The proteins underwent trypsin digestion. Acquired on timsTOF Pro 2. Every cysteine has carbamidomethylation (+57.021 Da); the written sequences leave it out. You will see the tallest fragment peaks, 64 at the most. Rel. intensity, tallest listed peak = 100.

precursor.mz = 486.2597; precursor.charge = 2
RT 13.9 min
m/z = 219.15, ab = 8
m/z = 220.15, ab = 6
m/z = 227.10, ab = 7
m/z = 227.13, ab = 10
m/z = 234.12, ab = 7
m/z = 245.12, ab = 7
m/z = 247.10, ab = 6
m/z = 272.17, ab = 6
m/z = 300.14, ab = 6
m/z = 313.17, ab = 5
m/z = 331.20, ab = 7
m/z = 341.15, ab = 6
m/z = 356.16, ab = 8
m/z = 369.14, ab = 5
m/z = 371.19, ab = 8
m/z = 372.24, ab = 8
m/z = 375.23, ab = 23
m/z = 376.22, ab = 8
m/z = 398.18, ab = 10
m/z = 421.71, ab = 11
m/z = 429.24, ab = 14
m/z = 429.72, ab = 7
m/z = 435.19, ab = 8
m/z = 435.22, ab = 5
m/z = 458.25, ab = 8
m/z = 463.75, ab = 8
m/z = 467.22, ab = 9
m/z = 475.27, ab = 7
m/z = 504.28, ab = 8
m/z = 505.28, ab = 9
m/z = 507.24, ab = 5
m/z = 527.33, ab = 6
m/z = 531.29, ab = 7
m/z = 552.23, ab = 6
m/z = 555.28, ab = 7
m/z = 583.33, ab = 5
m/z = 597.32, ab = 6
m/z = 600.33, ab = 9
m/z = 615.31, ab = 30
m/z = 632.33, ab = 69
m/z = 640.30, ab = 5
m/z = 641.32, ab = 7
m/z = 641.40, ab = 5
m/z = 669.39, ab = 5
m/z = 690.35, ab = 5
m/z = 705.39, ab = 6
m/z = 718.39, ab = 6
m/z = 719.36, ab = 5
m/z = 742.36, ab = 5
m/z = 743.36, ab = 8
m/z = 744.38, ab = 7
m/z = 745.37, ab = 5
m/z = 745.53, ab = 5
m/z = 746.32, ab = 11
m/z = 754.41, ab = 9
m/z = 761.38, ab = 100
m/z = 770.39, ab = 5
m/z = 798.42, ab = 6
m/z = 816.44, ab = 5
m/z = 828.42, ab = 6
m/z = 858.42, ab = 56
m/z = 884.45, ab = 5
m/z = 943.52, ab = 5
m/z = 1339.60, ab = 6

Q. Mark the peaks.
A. 761.38 is y(6), 632.33 is y(5), 858.42 is y(7), 615.31 is y(5)-NH3, 375.23 is y(3), 504.28 is y(4), 743.36 is y(6)-H2O, 371.19 is internal-QEL, 429.72 is y(7)^2+, 245.12 is y(2)-NH3

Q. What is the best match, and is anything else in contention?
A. LPEQELSR (confidence 99%)

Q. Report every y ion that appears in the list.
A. y3, y4, y5, y6 and y7.

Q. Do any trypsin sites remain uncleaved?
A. Zero missed sites.

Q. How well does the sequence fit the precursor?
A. Computed m/z 486.2615, giving -3.6 ppm error.

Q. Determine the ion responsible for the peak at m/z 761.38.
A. The signal at m/z 761.38 is annotated y(6): the last 6 residues (EQELSR), charge 1+.